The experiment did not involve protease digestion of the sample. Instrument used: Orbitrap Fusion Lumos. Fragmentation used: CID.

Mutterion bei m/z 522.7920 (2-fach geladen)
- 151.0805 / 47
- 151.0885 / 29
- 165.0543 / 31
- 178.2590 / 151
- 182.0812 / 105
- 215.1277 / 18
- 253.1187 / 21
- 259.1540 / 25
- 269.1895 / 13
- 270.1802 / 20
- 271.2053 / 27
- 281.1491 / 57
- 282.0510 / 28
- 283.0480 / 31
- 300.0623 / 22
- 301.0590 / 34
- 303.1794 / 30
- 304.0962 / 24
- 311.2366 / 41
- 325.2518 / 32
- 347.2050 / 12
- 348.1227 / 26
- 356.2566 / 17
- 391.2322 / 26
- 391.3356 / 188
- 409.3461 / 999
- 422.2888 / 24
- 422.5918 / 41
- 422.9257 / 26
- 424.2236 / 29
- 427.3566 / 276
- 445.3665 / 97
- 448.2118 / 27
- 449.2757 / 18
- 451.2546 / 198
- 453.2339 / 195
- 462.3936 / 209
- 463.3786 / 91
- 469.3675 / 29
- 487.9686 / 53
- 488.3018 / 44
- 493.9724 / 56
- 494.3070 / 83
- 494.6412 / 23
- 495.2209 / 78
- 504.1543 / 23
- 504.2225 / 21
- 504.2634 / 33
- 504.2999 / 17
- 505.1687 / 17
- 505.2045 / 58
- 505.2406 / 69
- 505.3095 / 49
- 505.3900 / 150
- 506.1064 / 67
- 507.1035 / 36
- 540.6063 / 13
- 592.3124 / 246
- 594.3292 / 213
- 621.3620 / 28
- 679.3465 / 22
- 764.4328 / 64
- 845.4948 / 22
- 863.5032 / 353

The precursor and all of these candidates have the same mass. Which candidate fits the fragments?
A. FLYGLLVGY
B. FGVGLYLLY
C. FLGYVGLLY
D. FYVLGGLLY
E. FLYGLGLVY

E, i.e. FLYGLGLVY. Per candidate, the matched b and y ions number 6 for A, 2 for B, 2 for C, 2 for D and 8 for E.

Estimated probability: 98%
Peak annotations: 182.0812 y1, 270.1802 internal GLV, 281.1491 y2, 424.2236 b3, 451.2546 y4, 594.3292 b5, 621.3620 y6, 764.4328 b7, 845.4948 b8-H2O, 863.5032 b8